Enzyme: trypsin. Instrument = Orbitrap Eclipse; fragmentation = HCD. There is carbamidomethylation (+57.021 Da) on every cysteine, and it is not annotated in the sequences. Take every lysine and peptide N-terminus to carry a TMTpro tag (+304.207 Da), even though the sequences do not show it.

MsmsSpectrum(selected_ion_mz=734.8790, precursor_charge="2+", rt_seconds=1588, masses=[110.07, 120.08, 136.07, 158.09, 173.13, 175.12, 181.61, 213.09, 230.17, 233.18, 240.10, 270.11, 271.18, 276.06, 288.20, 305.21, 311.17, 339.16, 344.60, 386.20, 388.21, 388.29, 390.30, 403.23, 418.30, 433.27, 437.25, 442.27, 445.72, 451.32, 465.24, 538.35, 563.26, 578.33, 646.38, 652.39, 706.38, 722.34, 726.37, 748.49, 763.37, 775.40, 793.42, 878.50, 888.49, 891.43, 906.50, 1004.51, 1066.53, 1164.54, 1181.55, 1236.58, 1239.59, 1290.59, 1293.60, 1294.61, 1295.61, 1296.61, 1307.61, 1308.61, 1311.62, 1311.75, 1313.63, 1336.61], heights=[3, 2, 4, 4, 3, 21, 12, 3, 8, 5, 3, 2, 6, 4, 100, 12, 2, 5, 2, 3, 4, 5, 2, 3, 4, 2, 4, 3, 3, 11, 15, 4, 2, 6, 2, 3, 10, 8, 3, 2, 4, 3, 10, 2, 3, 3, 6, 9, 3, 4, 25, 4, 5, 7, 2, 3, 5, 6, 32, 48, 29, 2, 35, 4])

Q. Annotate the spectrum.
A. 158.09 is y1-NH3 | 175.12 is y1 | 271.18 is y2-NH3 | 276.06 is int. CD | 288.20 is y2 | 305.21 is whole tag | 386.20 is y3-NH3 | 403.23 is y3 | 437.25 is a1 | 465.24 is b1 | 563.26 is y4 | 578.33 is b2 | 706.38 is b3 | 726.37 is parent-NH3^2 | 763.37 is y6 | 775.40 is b4-H2O | 793.42 is b4 | 878.50 is a5 | 888.49 is b5-H2O | 891.43 is y7 | 906.50 is b5 | 1004.51 is y8 | 1066.53 is b6 | 1181.55 is b7

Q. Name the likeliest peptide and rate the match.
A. CLQSLCDLR, very strong

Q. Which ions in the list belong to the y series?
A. y1, y2, y3, y4, y6, y7 and y8.

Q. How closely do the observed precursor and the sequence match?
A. With a calculated m/z of 734.8822, the error comes to -4.4 ppm.

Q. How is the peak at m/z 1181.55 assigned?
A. m/z: 1181.55 | Ion: b7 | Description: the first 7 residues (CLQSLCD), charge 1+

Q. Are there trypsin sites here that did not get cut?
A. None present.